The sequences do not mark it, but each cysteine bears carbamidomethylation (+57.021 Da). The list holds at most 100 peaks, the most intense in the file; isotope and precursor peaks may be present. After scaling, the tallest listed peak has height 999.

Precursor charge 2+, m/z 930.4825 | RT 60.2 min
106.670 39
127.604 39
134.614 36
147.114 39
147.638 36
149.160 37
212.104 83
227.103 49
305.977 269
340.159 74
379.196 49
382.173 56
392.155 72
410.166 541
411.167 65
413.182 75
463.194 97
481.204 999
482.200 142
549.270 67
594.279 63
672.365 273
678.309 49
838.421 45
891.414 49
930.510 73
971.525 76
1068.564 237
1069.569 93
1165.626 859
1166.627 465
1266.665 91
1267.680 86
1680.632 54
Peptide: [Delta:H(2)C(2)]-DGPNALTPPPTTPEWIK - 0.85
PTMs: an acetaldehyde adduct on the N-terminus
Intensity explained: 81%
Backbone bonds with an ion: 8 of 16
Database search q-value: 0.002
From protein: Sodium/potassium-transporting ATPase subunit alpha-1 (ATP1A1, P05023)
Residues: 75-91
Observed mass: 1858.950 Da
Stretches of unproven order: D1-N4, P10-T12, P13-I16
Peak assignments: {"147.114": "y1", "672.365": "y5", "971.525": "y8", "1068.564": "y9", "1165.626": "y10", "1266.665": "y11", "410.166": "b4", "481.204": "b5", "594.279": "b6", "392.155": "b4-H2O", "463.194": "b5-H2O", "678.309": "b7-NH3", "382.173": "a4", "212.104": "int PN", "227.103": "int PE", "340.159": "int GPNA", "413.182": "int PEW", "411.167": "b4 13C", "1069.569": "y9 13C", "1166.627": "y10 13C"}

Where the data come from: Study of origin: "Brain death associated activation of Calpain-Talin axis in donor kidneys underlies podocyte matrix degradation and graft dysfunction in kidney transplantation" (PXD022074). Origin (species): Homo sapiens. Recorded for this sample: run type: fraction series; material: kidney cortex biopsy, pooled; fraction: gel slice 06. The protease here was trypsin. Note that the instrument was Q Exactive HF.